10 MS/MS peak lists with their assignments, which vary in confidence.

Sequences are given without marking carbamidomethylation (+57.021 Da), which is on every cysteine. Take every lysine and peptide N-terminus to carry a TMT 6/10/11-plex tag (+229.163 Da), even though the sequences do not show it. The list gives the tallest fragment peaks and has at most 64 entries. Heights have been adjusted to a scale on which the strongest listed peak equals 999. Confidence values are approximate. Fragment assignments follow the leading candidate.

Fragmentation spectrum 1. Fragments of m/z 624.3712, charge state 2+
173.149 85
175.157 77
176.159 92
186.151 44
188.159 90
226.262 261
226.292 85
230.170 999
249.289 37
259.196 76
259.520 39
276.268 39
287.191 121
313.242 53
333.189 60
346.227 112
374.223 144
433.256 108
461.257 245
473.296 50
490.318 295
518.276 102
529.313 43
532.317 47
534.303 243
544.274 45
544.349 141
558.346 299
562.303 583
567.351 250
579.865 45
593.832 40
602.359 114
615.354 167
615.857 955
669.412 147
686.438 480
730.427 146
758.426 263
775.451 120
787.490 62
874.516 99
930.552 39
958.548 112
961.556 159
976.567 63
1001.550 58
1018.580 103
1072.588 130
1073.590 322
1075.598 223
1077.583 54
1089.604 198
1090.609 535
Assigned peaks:
mz,ion
230.170,whole tag
259.196,a1
287.191,b1
346.227,a2
374.223,b2
433.256,a3
461.257,b3
473.296,y2-NH3
490.318,y2
558.346,b7^2
562.303,b4
615.857,prec-NH3^2
669.412,y4-NH3
686.438,y4
730.427,a6
758.426,b6
787.490,y5
874.516,y6
961.556,y7
Interpretation: GSSTPVKN
Certainty: high
Elemental formula: C48[13C]8H96N12[15N]2O17
Neutral mass: 1246.728 Da
Order taken from the database: P5-V6

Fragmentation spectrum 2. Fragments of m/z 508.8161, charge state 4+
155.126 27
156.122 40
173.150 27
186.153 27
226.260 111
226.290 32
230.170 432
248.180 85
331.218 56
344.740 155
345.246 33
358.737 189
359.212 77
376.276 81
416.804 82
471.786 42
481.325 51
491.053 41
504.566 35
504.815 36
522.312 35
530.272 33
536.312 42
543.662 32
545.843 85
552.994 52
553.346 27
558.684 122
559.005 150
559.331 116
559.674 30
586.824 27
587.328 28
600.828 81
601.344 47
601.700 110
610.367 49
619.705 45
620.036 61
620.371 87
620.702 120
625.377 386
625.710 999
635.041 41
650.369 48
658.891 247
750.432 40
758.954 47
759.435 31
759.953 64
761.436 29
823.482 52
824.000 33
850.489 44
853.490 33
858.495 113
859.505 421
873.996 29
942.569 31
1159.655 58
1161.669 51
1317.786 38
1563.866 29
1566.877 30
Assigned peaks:
mz,ion
230.170,whole tag
331.218,a1
358.737,b2^2
359.212,b1
376.276,y1
416.804,y3^2
471.786,b4^2
481.325,y4^2
504.566,prec-NH3^4
504.815,prec-NH3^4 iso1
536.312,b5^2
545.843,y5^2
552.994,b8^3
558.684,y8^3
600.828,b6^2
610.367,y6^2
650.369,b7^2
658.891,y7^2
942.569,b4
Interpretation: EKPEEEVKK
Certainty: high
Elemental formula: C80[13C]16H162N16[15N]4O26
Neutral mass: 2031.235 Da
Order taken from the database: none

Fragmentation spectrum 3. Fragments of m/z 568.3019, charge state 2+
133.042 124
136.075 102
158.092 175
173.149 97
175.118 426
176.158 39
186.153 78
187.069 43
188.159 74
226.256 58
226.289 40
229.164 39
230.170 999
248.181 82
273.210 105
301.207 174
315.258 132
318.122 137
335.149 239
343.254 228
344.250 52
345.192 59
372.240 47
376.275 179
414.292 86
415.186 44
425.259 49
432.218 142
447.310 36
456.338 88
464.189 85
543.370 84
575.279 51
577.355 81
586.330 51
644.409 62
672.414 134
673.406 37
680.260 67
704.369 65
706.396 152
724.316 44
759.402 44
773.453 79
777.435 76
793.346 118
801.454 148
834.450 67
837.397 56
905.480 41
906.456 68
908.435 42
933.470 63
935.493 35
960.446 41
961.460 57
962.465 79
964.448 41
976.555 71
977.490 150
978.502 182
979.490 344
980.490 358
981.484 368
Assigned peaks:
mz,ion
133.042,C(cam) immonium
158.092,y1-NH3
175.118,y1
230.170,whole tag
315.258,a1
318.122,y2-NH3
335.149,y2
343.254,b1
456.338,b2
464.189,y3
543.370,b3
672.414,b4
680.260,y5
793.346,y6
801.454,b5
Interpretation: IISEECR
Certainty: high
Elemental formula: C44[13C]4H83N12[15N]O16S
Neutral mass: 1134.589 Da
Order taken from the database: none

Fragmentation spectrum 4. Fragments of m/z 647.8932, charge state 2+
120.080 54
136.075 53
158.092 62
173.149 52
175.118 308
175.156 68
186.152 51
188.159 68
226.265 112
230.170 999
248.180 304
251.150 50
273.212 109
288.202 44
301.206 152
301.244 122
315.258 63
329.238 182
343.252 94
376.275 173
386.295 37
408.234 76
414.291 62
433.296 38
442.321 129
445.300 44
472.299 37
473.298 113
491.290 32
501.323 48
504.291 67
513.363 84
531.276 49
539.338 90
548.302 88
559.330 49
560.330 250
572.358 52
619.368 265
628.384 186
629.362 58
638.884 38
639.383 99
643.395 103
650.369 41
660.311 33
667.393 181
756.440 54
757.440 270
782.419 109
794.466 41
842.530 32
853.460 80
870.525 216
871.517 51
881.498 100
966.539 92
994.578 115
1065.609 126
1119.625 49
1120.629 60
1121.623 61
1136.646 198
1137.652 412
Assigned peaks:
mz,ion
158.092,y1-NH3
175.118,y1
230.170,whole tag
273.212,a1
288.202,y2
301.206,b1
386.295,a2
408.234,y3-NH3
414.291,b2
501.323,b3
504.291,b8^2
572.358,b4
638.884,prec-H2O^2
639.383,prec-NH3^2
643.395,b5
757.440,b6
794.466,y7
842.530,a7
870.525,b7
881.498,y8
994.578,y9
Interpretation: AISAANLHLR
Certainty: high
Elemental formula: C54[13C]4H100N17[15N]O15
Neutral mass: 1293.772 Da
Order taken from the database: none

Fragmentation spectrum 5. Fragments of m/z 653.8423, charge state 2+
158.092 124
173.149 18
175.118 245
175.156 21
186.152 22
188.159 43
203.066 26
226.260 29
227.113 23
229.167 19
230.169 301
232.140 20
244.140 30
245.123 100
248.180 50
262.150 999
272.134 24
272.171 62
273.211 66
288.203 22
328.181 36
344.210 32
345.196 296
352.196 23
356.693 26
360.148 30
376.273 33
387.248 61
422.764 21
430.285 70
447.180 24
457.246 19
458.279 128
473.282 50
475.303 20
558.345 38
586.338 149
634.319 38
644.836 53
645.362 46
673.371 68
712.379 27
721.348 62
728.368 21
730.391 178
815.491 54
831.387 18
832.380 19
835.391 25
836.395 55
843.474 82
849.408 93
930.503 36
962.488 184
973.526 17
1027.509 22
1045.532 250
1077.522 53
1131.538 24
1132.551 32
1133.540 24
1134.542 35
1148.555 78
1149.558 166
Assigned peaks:
mz,ion
158.092,y1-NH3
175.118,y1
203.066,int SD
230.169,whole tag
244.140,y2-H2O
245.123,y2-NH3
262.150,y2
345.196,b1
360.148,y3-NH3
430.285,a2
447.180,y4-NH3
458.279,b2
558.345,a3
586.338,b3
634.319,y6
644.836,prec-H2O^2
673.371,b4
712.379,b5-H2O
721.348,y7
730.391,b5
831.387,y8-H2O
832.380,y8-NH3
843.474,b6
849.408,y8
930.503,b7
962.488,y9
1045.532,b8
Interpretation: DIQSGLSDSR
Certainty: high
Elemental formula: C50[13C]4H92N15[15N]O21
Neutral mass: 1305.670 Da
Order taken from the database: none

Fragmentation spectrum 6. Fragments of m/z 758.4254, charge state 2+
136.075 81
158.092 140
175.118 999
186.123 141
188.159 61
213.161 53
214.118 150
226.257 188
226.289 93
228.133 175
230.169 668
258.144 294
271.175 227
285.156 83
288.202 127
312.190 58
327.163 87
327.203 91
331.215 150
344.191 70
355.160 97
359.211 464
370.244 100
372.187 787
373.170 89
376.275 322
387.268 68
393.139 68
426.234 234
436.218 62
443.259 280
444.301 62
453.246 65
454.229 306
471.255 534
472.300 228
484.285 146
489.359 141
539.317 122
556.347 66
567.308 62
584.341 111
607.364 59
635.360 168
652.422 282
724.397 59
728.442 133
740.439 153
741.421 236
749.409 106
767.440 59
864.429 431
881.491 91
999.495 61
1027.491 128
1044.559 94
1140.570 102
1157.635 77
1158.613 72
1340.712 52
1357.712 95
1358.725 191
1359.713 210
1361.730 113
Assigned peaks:
mz,ion
136.075,Y immonium
230.169,whole tag
331.215,a1
359.211,b1
376.275,y1
393.139,int YND
444.301,a2
472.300,b2
489.359,y2
607.364,a3
635.360,b3
652.422,y3
749.409,b4
767.440,y4
864.429,b5
881.491,y5
999.495,a6
1027.491,b6
1044.559,y6
1140.570,b7
1157.635,y7
Interpretation: ELYNDYLK
Certainty: high
Elemental formula: C65[13C]8H112N12[15N]2O20
Neutral mass: 1514.836 Da
Order taken from the database: none

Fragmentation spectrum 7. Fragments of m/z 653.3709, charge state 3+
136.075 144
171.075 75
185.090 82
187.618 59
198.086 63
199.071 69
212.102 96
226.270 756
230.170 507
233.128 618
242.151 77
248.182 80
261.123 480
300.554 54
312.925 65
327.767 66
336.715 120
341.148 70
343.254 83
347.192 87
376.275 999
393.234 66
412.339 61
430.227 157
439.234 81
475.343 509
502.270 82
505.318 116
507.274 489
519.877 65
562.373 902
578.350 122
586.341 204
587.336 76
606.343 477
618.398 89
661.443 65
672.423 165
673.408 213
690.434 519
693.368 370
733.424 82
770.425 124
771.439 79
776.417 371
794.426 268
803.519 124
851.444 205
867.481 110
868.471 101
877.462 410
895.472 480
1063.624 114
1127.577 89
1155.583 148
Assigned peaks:
mz,ion
136.075,Y immonium
230.170,whole tag
233.128,int PY-CO
242.151,int LQ
261.123,int PY
336.715,y4-H2O^2
376.275,y1
393.234,b1
475.343,y2
507.274,b2
562.373,y3
578.350,a3
606.343,b3
672.423,y4-H2O
673.408,y4-NH3
690.434,y4
693.368,b4
776.417,b5-H2O
794.426,b5
803.519,y5
867.481,a6
877.462,b6-H2O
895.472,b6
1063.624,y7
1155.583,b8
Interpretation: YNVSTTPYLQSVK
Certainty: high
Elemental formula: C84[13C]8H146N18[15N]2O26
Neutral mass: 1957.091 Da
Order taken from the database: P7-Y8

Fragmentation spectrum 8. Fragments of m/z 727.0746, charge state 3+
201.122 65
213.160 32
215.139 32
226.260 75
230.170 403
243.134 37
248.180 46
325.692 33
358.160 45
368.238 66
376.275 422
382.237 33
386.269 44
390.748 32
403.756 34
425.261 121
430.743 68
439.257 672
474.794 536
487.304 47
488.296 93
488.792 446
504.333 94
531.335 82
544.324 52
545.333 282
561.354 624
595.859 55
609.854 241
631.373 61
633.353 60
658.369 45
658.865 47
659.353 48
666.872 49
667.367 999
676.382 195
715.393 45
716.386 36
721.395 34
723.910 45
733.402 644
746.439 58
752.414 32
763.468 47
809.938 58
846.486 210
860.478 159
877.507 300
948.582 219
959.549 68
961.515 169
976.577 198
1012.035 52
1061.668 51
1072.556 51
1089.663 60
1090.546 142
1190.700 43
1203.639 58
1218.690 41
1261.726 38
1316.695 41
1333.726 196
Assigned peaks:
mz,ion
213.160,int VL
215.139,int TL
230.170,whole tag
243.134,int LE
325.692,b3^2
358.160,int LED
376.275,y1
382.237,b4^2
386.269,b1
430.743,b5-NH3^2
439.257,b5^2
487.304,y2-NH3
488.792,b6^2
504.333,y2
544.324,y3-NH3
545.333,b7^2
561.354,y3
609.854,b8^2
633.353,b3-NH3
658.369,y4-H2O
659.353,y4-NH3
667.367,b9^2
676.382,y4
715.393,y5-H2O
721.395,prec-NH3^3
723.910,b10^2
733.402,y5
746.439,b4-NH3
752.414,b11^2
763.468,b4
809.938,b12^2
846.486,y6
860.478,b5-NH3
877.507,b5
948.582,a6
959.549,b6-NH3
961.515,y7
976.577,b6
1061.668,a7
1089.663,b7
1090.546,y8
1190.700,a8
1203.639,y9
1218.690,b8
1316.695,b9-NH3
1333.726,b9
Interpretation: RYTLNVLEDLGDGQK
Certainty: high
Elemental formula: C90[13C]8H161N23[15N]2O30
Neutral mass: 2178.202 Da
Order taken from the database: Y2-T3

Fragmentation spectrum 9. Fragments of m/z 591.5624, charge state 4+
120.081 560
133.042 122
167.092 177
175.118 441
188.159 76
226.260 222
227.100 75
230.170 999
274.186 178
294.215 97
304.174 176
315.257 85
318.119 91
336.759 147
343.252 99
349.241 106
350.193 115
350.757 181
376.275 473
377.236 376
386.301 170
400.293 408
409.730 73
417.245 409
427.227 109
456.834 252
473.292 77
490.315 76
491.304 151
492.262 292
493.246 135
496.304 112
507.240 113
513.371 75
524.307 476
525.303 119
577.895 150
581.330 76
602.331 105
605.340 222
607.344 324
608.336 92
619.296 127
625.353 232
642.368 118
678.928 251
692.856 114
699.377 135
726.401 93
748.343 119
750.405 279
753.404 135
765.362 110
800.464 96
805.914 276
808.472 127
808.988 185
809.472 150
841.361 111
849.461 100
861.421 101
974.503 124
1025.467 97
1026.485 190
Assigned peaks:
mz,ion
120.081,F immonium
133.042,C(cam) immonium
230.170,whole tag
349.241,a1
376.275,y1
377.236,b1
473.292,y2-H2O
491.304,y2
496.304,a2
524.307,b2
602.331,int EKD
605.340,y3
607.344,b3-H2O
625.353,b3
692.856,y7^2
726.401,b8^2
748.343,y4-NH3
753.404,b4
765.362,y4
805.914,y9^2
861.421,y10-NH3^2
Interpretation: FFTQPEKDFCNDK
Certainty: high
Elemental formula: C99[13C]12H166N21[15N]3O30S
Neutral mass: 2362.220 Da
Order taken from the database: P5-E6, K7-D8

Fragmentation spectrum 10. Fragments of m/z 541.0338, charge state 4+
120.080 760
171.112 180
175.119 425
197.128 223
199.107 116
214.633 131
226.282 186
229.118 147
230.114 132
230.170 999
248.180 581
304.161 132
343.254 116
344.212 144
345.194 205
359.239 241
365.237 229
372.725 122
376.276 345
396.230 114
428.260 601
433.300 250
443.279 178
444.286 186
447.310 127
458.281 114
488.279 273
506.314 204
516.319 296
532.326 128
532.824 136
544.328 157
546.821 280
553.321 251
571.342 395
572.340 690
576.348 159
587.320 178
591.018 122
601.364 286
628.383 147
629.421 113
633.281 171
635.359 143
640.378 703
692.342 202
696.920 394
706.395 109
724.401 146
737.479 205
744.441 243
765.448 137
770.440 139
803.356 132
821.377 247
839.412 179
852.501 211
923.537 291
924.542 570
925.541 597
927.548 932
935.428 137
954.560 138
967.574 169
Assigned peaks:
mz,ion
175.119,y1
214.633,y4^2
230.170,whole tag
428.260,y4
633.281,b4
803.356,b6-H2O
821.377,b6
Interpretation: ACGDSTLTQITAGLDPVGR
Certainty: low
Neutral mass: 2160.106 Da

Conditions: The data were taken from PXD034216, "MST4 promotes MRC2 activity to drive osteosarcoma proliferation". Sample organism: Homo sapiens. Experimental condition: strain: SaOS-2; material: osteosarcoma cells; tmt mix: MST4 overexpression and empty vector control, three replicates each. Protein digestion was performed with trypsin. Acquisition: HCD on Orbitrap Fusion.